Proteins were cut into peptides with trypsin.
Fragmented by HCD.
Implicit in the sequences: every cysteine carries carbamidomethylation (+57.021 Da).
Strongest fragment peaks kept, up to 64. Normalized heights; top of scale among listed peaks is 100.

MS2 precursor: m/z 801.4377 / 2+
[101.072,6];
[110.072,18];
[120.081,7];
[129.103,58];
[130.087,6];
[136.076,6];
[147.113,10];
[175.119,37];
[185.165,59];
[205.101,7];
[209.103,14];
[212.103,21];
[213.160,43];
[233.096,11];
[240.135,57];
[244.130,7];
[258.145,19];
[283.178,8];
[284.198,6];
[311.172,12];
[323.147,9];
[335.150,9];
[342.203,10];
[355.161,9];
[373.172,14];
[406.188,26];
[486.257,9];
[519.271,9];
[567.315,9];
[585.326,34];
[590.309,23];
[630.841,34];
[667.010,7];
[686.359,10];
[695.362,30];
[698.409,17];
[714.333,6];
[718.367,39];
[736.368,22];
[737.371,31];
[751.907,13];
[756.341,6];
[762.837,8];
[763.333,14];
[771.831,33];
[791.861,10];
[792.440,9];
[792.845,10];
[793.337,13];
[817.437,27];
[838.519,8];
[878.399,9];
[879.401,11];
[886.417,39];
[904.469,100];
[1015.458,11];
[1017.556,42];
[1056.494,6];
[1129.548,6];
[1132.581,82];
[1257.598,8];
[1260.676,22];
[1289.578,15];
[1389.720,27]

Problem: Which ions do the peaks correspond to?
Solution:
y1 +R	175.12
y2 +C	335.15
y3 +A	406.19
y4 +I	519.27
y5 +A	590.31
y6 +Q	718.37
y7 +V	817.44
y8 +S	904.47
y9 +I	1017.56
y10 +D	1132.58
y11 +K	1260.68
y11^2	630.84
y12 +E	1389.72
y12^2	695.36
y13^2 +I	751.91
b2 +VI	213.16
b3 +E	342.20
b5 +KD	585.33
b6 +I	698.41
y12-18^2	686.36
b5-18	567.32
a2	185.17
p-18^2	792.44
int EK-18	240.14
int KD	244.13
int EK	258.15
int EKD-18	355.16
int EKD	373.17
int IEKD	486.26
imm. Q	101.07

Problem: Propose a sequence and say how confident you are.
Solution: VIEKDISVQAIACR, 99%

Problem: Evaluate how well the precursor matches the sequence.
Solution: Calculation gives m/z 801.4376, hence an error of +0.1 ppm.

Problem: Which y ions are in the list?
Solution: y1, y2, y3, y4, y5, y6, y7, y8, y9, y10, y11, y12 and y13.

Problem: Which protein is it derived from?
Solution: C2 domain-containing protein 2 (C2CD2, Q9Y426), residues 451 to 464.

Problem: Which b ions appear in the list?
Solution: b2, b3, b5 and b6.